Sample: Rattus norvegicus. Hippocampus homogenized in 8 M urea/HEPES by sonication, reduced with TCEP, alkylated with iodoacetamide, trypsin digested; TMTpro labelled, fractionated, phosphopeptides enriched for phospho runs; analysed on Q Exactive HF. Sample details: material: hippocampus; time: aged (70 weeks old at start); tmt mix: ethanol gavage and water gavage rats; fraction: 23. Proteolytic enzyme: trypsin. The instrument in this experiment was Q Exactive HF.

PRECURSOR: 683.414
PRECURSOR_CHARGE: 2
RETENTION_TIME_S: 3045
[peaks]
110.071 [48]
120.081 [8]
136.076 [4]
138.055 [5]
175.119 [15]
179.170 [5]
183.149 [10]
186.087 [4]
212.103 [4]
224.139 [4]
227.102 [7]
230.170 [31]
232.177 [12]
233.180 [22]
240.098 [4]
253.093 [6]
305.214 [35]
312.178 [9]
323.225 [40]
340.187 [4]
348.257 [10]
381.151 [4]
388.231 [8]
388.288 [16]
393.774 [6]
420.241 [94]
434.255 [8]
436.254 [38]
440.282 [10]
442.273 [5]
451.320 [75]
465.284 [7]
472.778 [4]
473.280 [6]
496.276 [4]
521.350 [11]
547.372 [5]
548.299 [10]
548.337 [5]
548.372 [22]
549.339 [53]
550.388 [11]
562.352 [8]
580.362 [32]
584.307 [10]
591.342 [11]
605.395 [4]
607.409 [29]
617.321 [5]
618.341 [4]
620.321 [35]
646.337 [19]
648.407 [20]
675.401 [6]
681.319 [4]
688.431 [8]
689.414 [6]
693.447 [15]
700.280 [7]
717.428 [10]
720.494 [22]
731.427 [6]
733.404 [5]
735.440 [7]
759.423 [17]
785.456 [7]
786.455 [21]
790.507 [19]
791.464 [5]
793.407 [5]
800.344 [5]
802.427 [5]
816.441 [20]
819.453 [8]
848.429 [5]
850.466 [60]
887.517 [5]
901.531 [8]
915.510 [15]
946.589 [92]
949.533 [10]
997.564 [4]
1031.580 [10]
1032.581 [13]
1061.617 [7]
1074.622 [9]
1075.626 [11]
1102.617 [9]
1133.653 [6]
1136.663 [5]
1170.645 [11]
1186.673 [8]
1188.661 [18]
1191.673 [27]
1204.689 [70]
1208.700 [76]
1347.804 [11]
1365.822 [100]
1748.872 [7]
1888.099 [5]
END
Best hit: [+304.2071]-DPELGVK[+304.2071]
Probability: 98%
Modified residues: a TMTpro tag on the N-terminus and a TMTpro tag on K7
Chemical formula: C49[13C]14H106N10[15N]4O18
Theoretical neutral mass: 1364.8161 Da
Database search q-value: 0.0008
Precursor neutral mass: 1364.813 Da
Peak labels:
m/z 305.214: tag ion
m/z 340.187: internal-PEL
m/z 420.241: b1
m/z 451.320: y1
m/z 465.284: y6-17^2+
m/z 496.276: internal-PELGV
m/z 550.388: y2
m/z 607.409: y3
m/z 618.341: a3
m/z 646.337: b3
m/z 720.494: y4
m/z 731.427: a4
m/z 759.423: b4
m/z 816.441: b5
m/z 887.517: a6
m/z 915.510: b6
m/z 946.589: y6
m/z 1365.822: prec